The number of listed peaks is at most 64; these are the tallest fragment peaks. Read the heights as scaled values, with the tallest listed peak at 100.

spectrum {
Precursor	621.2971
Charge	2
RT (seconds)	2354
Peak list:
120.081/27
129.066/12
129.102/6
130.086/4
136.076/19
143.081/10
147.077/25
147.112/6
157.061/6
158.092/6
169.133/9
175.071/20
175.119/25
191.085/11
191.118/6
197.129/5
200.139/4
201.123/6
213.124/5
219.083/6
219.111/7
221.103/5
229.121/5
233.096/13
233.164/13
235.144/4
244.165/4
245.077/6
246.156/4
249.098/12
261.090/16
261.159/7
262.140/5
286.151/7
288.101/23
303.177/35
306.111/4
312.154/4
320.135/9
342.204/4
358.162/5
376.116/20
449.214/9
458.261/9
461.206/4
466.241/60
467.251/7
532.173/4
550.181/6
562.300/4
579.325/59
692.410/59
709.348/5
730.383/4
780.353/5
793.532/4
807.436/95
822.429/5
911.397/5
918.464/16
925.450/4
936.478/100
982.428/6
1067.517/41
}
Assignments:
129.066	internal-GA
136.076	imm Y
147.077	a2
157.061	b2-H2O
158.092	y1-NH3
175.071	b2
175.119	y1
233.096	internal-ME-CO
245.077	internal-ED
246.156	y2
261.090	internal-ME
286.151	y3-NH3
288.101	b3-H2O
303.177	y3
306.111	b3
342.204	internal-DLL
358.162	internal-EDL
376.116	internal-MED
449.214	y4-NH3
466.241	y4
532.173	b5-H2O
550.181	b5
562.300	y5-NH3
579.325	y5
692.410	y6
807.436	y7
918.464	y8-H2O
936.478	y8
1067.517	y9
Suggested sequence: SSMEDLLYGAR
Estimated probability: 99%
Other possibilities: -
Monoisotopic mass: 1240.5758 Da | Share of listed intensity explained: 75% | Bond coverage: 9 of 10 | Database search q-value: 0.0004 | Protein: Purple acid phosphatase (OLEA9_A067785, A0A8S0QXU5) | Protein positions: 317-327 | Organism: Olea europaea | Measured neutral mass: 1240.580 Da | Residues the ladder does not order: none

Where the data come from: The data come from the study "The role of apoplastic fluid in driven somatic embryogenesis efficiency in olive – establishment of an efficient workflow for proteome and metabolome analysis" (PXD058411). Biological source: Olea europaea subsp. europaea. Sample details: strain: cultivar Galega vulgar, embryogenic line; material: conditioned culture medium (secretome). The proteins had been digested by trypsin. Source instrument: Orbitrap Exploris 240.